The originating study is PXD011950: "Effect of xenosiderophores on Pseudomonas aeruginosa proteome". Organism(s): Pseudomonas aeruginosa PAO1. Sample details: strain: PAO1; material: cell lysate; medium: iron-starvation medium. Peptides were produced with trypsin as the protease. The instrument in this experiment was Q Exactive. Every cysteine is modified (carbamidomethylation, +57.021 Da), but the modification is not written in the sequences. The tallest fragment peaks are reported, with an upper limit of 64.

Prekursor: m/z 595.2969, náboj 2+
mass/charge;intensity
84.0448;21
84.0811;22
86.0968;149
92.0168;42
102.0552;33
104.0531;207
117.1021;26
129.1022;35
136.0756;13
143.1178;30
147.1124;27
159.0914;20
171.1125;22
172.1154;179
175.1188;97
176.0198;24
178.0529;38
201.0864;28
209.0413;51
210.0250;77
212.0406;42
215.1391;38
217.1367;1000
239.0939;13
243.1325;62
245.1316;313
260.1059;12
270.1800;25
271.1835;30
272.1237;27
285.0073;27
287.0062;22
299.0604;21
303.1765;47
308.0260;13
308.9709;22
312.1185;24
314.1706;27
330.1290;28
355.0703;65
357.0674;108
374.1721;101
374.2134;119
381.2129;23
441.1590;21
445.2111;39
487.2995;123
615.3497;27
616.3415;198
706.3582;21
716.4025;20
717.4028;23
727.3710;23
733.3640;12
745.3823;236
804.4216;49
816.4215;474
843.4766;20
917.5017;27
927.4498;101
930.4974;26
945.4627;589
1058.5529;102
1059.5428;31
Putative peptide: MLEAEELAQR
Probability correct: 99%
Theoretical neutral mass: 1188.5809 Da
Error: -1.4 ppm
Intensity explained: 76%
Bond coverage: 9 of 9
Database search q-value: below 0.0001
Source protein: Coenzyme A biosynthesis bifunctional protein CoaBC (coaC, Q9HTN4)
Location: 167-176
Taxon: Pseudomonas aeruginosa
Neutral mass: 1188.579 Da
Ions assigned: imm E-H2O (84.0448); imm L/I (86.0968); imm E (102.0552); imm M (104.0531); y1 (175.1188); internal EA (201.0864); internal LE-CO (215.1391); a2 (217.1367); internal LE (243.1325); b2 (245.1316); y2 (303.1765); internal EAE-H2O (312.1185); internal LEA (314.1706); internal EAE (330.1290); b3 (374.1721); y3 (374.2134); b4 (445.2111); y4 (487.2995); y5 (616.3415); y6-H2O (727.3710); y6 (745.3823); y7 (816.4215); y8-H2O (927.4498); y8 (945.4627); y9 (1058.5529)